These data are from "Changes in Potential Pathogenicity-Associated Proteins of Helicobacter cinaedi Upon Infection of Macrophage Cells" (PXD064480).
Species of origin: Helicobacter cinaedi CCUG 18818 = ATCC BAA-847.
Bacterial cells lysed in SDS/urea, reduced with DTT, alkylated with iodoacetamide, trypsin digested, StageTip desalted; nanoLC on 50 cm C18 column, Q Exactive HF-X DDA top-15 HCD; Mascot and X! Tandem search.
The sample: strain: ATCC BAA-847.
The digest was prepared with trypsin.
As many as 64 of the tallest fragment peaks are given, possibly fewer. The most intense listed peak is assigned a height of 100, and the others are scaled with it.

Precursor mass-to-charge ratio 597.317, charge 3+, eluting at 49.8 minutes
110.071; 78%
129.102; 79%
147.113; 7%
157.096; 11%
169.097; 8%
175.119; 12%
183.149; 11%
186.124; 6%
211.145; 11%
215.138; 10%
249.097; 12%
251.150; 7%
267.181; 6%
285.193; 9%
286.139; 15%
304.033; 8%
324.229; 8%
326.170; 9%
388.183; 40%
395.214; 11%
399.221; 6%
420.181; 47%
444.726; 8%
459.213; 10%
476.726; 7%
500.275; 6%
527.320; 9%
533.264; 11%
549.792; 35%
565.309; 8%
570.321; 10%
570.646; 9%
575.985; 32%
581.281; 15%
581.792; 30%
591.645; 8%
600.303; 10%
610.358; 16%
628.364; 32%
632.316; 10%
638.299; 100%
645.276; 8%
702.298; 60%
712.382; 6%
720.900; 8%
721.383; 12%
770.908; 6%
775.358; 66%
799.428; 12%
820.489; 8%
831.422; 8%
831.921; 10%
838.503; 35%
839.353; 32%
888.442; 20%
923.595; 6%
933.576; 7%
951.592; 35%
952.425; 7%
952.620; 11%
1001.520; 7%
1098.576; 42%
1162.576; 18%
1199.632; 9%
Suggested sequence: KGVELTPLLHGGEHM[+15.9949]R (high, 99%)
Explained intensity: 89%; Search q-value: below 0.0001; Protein match: cysteine desulfurase (nifS, A0AAI8QG93); Taxon: Helicobacter cinaedi; Measured neutral mass: 1788.929 Da; Residues the ladder does not order: E4-L5, G12-E13, H14-M15
What each peak is: {"175.119": "y1", "459.213": "y3", "645.276": "y5", "702.298": "y6", "839.353": "y7", "420.181": "y7++", "476.726": "y8++", "533.264": "y9++", "1162.576": "y10", "581.792": "y10++", "632.316": "y11++", "831.422": "y15++", "186.124": "b2", "285.193": "b3", "527.320": "b5", "628.364": "b6", "838.503": "b8", "951.592": "b9", "395.214": "y3-CH4SO", "581.281": "y5-CH4SO", "638.299": "y6-CH4SO", "775.358": "y7-CH4SO", "388.183": "y7-CH4SO++", "888.442": "y8-CH4SO", "444.726": "y8-CH4SO++", "1001.520": "y9-CH4SO", "1098.576": "y10-CH4SO", "549.792": "y10-CH4SO++", "1199.632": "y11-CH4SO", "799.428": "y15-CH4SO++", "169.097": "b2-NH3", "267.181": "b3-H2O", "610.358": "b6-H2O", "820.489": "b8-H2O", "933.576": "b9-H2O", "923.595": "a9", "575.985": "p-CH4SO+++", "591.645": "p-NH3+++", "129.102": "GV-CO internal", "157.096": "GV internal", "183.149": "PL-CO internal", "211.145": "PL internal", "215.138": "LT internal", "251.150": "LH internal", "286.139": "GVE internal", "324.229": "PLL internal", "399.221": "GVEL internal", "110.071": "imm(H)", "831.921": "y15++ 13C"}